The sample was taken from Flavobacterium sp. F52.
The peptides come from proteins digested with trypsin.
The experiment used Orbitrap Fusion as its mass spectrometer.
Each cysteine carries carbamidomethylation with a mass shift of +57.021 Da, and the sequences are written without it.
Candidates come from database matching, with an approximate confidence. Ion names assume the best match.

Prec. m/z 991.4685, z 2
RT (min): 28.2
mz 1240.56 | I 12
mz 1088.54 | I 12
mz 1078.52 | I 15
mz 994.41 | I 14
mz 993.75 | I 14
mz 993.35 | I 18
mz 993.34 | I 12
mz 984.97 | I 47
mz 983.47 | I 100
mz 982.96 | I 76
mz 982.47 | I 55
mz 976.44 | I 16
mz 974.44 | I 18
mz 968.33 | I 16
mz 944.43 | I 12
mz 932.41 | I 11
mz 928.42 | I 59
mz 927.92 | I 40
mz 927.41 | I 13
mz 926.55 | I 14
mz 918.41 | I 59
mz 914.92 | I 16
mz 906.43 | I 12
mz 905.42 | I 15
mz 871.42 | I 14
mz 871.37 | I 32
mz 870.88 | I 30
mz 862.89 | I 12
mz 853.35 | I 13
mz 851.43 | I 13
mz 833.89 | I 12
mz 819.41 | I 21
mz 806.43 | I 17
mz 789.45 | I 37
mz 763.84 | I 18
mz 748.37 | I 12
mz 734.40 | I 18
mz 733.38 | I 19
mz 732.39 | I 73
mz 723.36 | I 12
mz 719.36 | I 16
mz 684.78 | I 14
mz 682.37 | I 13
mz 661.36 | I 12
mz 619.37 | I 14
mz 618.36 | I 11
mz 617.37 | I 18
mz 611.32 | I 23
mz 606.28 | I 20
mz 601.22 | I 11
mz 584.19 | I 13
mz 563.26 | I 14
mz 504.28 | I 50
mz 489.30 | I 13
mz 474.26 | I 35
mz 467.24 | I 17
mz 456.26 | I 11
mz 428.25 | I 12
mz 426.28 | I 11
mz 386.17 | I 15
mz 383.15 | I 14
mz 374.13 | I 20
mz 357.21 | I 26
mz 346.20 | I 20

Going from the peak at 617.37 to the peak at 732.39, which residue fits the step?
Peak-to-peak difference 115.02; matches aspartate (D), residue mass 115.03.

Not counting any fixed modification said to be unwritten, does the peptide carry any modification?
The answer is no.

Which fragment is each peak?
346.20  y3
357.21  b3
456.26  y4-H2O
474.26  y4
504.28  b4
611.32  y5
617.37  b5
732.39  b6
819.41  b7
870.88  y14++
905.42  y7
918.41  b15++
927.41  y15++
982.47  precursor-H2O++
982.96  precursor-NH3++
983.47  precursor-NH3++ iso1
1240.56  b10

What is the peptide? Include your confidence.
KLDFIDSEEYMHQAQK
Confidence: high, 99%

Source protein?
Adenylosuccinate synthetase (purA, A0A444VXY7, Flavobacterium anhuiense), residues 198 to 213.